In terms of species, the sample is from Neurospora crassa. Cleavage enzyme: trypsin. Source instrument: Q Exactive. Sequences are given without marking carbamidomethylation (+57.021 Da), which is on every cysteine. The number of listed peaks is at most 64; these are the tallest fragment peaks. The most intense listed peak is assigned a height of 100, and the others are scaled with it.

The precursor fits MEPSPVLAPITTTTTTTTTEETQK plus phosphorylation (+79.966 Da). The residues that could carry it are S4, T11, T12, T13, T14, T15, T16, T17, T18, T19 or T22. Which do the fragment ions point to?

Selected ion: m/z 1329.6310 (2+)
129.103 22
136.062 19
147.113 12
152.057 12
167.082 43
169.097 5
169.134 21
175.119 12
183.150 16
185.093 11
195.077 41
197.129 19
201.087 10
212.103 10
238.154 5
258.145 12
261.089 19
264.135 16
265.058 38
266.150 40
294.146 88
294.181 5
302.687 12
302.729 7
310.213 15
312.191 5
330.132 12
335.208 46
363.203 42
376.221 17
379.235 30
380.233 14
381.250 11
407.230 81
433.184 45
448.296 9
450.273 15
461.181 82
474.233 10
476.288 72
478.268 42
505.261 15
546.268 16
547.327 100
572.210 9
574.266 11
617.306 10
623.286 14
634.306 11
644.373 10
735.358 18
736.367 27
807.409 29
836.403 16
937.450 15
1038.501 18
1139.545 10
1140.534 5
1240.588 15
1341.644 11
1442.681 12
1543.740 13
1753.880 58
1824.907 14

The modification is located at S4, i.e. MEPS(ph)PVLAPITTTTTTTTTEETQK. Fits S4, not T11: y14 at 1543.740, y16 at 1753.880 and y17 at 1824.907. Fits S4, not T12: y14 at 1543.740, y16 at 1753.880 and y17 at 1824.907. The assignment to S4 agrees with y14 at 1543.740, y16 at 1753.880 and y17 at 1824.907, while the assignment to T13 does not.

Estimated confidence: 0.99
Assigned peaks: 129.103 is y1-H2O; 147.113 is y1; 258.145 is y2-NH3; 261.089 is b2; 294.181 is internal PIT-H2O; 310.213 is internal PVL; 312.191 is internal PIT; 376.221 is y3; 381.250 is internal PVLA; 461.181 is internal PS(ph)PV; 505.261 is y4; 574.266 is internal PS(ph)PVL; 623.286 is b6-H3PO4; 634.306 is y5; 735.358 is y6; 736.367 is b7-H3PO4; 807.409 is b8-H3PO4; 836.403 is y7; 937.450 is y8; 1038.501 is y9; 1139.545 is y10; 1240.588 is y11; 1341.644 is y12; 1442.681 is y13; 1543.740 is y14; 1753.880 is y16; 1824.907 is y17